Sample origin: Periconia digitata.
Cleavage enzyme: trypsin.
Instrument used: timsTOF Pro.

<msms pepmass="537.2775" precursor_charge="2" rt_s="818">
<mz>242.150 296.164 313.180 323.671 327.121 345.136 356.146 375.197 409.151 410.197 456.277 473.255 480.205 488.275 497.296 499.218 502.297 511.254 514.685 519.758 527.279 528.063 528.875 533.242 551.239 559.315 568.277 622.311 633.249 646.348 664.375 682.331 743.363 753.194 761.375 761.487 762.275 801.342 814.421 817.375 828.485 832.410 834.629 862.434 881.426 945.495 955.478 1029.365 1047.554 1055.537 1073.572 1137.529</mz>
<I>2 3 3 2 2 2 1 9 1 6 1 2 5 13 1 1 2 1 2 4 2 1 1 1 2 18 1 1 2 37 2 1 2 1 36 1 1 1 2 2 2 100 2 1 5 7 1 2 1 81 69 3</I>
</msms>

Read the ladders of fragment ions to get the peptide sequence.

The precursor ion at m/z 537.2775 carries charge 2+, so its neutral mass is 1072.540 Da.

y ladder from the C-terminus, baseline water + proton = 19.018:
y? 375.197: +356.179 = a stretch that the mass alone does not identify
y? 488.275: +113.078 = L/I
y? 559.315: +71.040 = A
y? 646.348: +87.033 = S
y? 761.375: +115.027 = D
y? 832.410: +71.035 = A
y? 945.495: +113.085 = L/I
Intact peptide (MH+) less the final y ion: 128.05 = Q

Result: QLADSAL<356.179>, incomplete where a mass is shown. Any L could be I.

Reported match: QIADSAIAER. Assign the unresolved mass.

356.179: AER, 356.181 by calculation
The whole peptide comes to 1072.551 Da, against 1072.540 measured.

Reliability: confident, 99%
Peak identities:
b2	242.150
ADSA internal	345.136
y3	375.197
b4-H2O	410.197
y9++	473.255
y4	488.275
y5	559.315
b6-H2O	568.277
y6	646.348
b7-NH3	682.331
y7-H2O	743.363
y7	761.375
y8	832.410
b9-H2O	881.426
y9	945.495